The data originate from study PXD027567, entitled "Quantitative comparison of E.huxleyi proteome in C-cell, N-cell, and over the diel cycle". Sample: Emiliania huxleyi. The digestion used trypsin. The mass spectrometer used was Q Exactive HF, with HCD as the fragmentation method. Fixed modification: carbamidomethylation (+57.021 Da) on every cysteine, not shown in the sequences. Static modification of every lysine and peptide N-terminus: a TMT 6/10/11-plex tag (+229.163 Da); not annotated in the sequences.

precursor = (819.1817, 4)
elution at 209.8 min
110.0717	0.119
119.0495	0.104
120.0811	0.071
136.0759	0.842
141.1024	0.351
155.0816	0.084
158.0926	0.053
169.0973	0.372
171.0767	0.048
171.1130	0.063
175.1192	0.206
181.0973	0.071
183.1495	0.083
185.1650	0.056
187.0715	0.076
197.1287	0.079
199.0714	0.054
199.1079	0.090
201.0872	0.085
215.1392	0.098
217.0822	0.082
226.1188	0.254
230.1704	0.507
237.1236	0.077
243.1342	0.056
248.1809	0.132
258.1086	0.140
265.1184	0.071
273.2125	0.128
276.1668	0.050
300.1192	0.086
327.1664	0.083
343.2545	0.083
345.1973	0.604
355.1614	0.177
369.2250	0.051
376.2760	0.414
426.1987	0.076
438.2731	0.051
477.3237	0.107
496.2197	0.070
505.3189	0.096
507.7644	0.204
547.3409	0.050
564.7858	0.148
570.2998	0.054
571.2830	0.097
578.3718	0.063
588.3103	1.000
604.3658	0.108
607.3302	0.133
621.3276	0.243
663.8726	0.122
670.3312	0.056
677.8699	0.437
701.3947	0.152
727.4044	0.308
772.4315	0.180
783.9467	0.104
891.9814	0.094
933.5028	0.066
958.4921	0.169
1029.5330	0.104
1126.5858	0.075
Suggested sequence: DPFRPGDNILVLTDTYTPAGEALPTNTR (prob. 99%)
Modified residues: only the fixed ones
Molecular formula: C142[13C]4H230N37[15N]O47
Error: +3.0 ppm
Explained intensity: 79%
Bonds covered: 16 of 27
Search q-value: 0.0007
Organism: Emiliania huxleyi
Measured neutral mass: 3272.698 Da
Residues the ladder does not order: P2-D7, T13-D14, T15-T17, G20-E21, P24-N26
Peak assignments:
110.0717	0.119 "?"
119.0495	0.104 "?"
120.0811	0.071 "immonium F"
136.0759	0.842 "immonium Y"
141.1024	0.351 "int PA-CO"
155.0816	0.084 "int PG"
158.0926	0.053 "y1-NH3"
169.0973	0.372 "int PA"
171.0767	0.048 "?"
171.1130	0.063 "int TP-CO"
175.1192	0.206 "y1"
181.0973	0.071 "int TP-H2O"
183.1495	0.083 "?"
185.1650	0.056 "?"
187.0715	0.076 "int GE"
197.1287	0.079 "int LT-H2O"
199.0714	0.054 "int TD-H2O"
199.1079	0.090 "int TP"
201.0872	0.085 "int EA"
215.1392	0.098 "int LT"
217.0822	0.082 "int TD"
226.1188	0.254 "int PAG"
230.1704	0.507 "tag ion"
237.1236	0.077 "int TY-CO"
243.1342	0.056 "?"
248.1809	0.132 "?"
258.1086	0.140 "int AGE"
265.1184	0.071 "int TY"
273.2125	0.128 "?"
276.1668	0.050 "y2"
300.1192	0.086 "?"
327.1664	0.083 "int TPAG"
343.2545	0.083 "?"
345.1973	0.604 "b1"
355.1614	0.177 "int PAGE"
369.2250	0.051 "?"
376.2760	0.414 "?"
426.1987	0.076 "int PAGEA"
438.2731	0.051 "?"
477.3237	0.107 "?"
496.2197	0.070 "?"
505.3189	0.096 "?"
507.7644	0.204 "b7^2"
547.3409	0.050 "?"
564.7858	0.148 "b8^2"
570.2998	0.054 "y5-H2O"
571.2830	0.097 "y5-NH3"
578.3718	0.063 "?"
588.3103	1.000 "y5"
604.3658	0.108 "?"
607.3302	0.133 "?"
621.3276	0.243 "b9^2"
663.8726	0.122 "?"
670.3312	0.056 "int PFRPGD"
677.8699	0.437 "b10^2"
701.3947	0.152 "y6"
727.4044	0.308 "b11^2"
772.4315	0.180 "y7"
783.9467	0.104 "b12^2"
891.9814	0.094 "b14^2"
933.5028	0.066 "b15-H2O^2"
958.4921	0.169 "y9"
1029.5330	0.104 "y10"
1126.5858	0.075 "y11"